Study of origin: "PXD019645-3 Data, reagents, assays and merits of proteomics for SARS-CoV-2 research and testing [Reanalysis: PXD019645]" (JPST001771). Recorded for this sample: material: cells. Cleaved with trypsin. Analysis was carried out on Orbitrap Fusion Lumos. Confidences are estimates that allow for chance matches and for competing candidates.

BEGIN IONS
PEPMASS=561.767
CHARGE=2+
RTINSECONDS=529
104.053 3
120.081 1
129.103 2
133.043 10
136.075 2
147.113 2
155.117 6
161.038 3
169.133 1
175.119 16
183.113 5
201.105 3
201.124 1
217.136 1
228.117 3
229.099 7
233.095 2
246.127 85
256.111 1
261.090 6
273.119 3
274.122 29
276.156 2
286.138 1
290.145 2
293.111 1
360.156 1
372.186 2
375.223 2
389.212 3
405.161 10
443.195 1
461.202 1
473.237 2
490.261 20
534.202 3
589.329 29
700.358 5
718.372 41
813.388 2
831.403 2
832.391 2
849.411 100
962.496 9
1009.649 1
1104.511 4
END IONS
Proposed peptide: C[+57.0215]LMEVTVDR
Conf.: confident
Other candidates: nothing close
Modified residues: carbamidomethylation on C1
Formula: C45H79N13O16S2
Calculated mass: 1121.5209 Da
Matched intensity: 90%
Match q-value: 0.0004
Measured neutral mass: 1121.519 Da
Order not shown by the fragments: none
Assigned peaks: 849.411 = y_7, 246.127 = a_2, 718.372 = y_6, 274.122 = b_2, 589.329 = y_5, 490.261 = y_4, 175.119 = y_1, 405.161 = b_3, 133.043 = a_1, 962.496 = y_8, 261.090 = internal ME, 700.358 = y_6-H2O, 183.113 = internal VT-H2O, 389.212 = y_3, 104.053 = imm M, 534.202 = b_4, 273.119 = y_2-NH3, 290.145 = y_2, 831.403 = y_7-H2O, 473.237 = y_4-NH3, 832.391 = y_7-NH3, 372.186 = y_3-NH3, 233.095 = internal ME-CO, 360.156 = internal MEV, 256.111 = b_2-H2O, 201.124 = internal VT, 461.202 = internal MEVT